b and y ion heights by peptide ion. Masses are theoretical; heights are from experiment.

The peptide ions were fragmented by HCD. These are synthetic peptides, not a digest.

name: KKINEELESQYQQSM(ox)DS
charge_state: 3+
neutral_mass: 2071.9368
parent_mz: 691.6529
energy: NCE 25
m/z (Th),rel_int,assignment
221.077,1.00,y2
809.907,0.71,b13²⁺
853.423,0.66,b14²⁺
492.772,0.63,b8²⁺
600.317,0.63,b10²⁺
129.102,0.63,b2²⁺
926.941,0.58,b15²⁺
745.878,0.52,b12²⁺
681.849,0.47,b11²⁺
106.050,0.32,y1
428.250,0.28,b7²⁺
368.112,0.27,y3
742.409,0.27,b6
583.203,0.24,y5
711.261,0.22,y6
536.288,0.21,b9²⁺
455.144,0.16,y4
874.325,0.15,y7
855.493,0.13,b7
$$$$

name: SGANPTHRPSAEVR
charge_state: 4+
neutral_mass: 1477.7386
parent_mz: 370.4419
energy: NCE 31
m/z (Th),rel_int,assignment
575.310,1.00,y10²⁺
476.260,0.58,y8²⁺
274.187,0.38,y2
526.783,0.34,y9²⁺
383.876,0.25,y10³⁺
658.352,0.23,y6
632.331,0.18,y11²⁺
175.119,0.18,y1
145.061,0.15,b2
407.730,0.09,y7²⁺
330.141,0.05,b4
351.525,0.03,y9³⁺
421.890,0.02,y11³⁺
317.842,0.02,y8³⁺
216.098,0.02,b3
474.267,0.02,y4
561.299,0.02,y5
411.204,0.02,b8²⁺
329.680,0.02,y6²⁺
$$$$

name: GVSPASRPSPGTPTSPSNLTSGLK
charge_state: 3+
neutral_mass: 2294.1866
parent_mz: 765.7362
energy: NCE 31
m/z (Th),rel_int,assignment
916.510,1.00,y9
458.759,0.45,y9²⁺
601.325,0.45,y12²⁺
1003.542,0.43,y10
157.097,0.40,b2
244.129,0.31,b3
1026.540,0.29,y21²⁺
1094.559,0.29,b12
505.298,0.27,y5
147.113,0.27,y1
404.250,0.26,y4
1201.642,0.23,y12
1104.589,0.21,y11
819.457,0.18,y8
1070.056,0.16,y22²⁺
502.275,0.15,y10²⁺
596.309,0.14,b13²⁺
732.425,0.13,y7
317.218,0.12,y3
499.251,0.11,b6
547.783,0.10,b12²⁺
159.113,0.09,y3²⁺
839.437,0.09,b9
680.359,0.09,y14²⁺
1018.506,0.09,b22²⁺
946.479,0.08,b20²⁺
618.382,0.08,y6
655.352,0.07,b7
978.013,0.05,y20²⁺
341.182,0.05,b4
260.197,0.04,y2
$$$$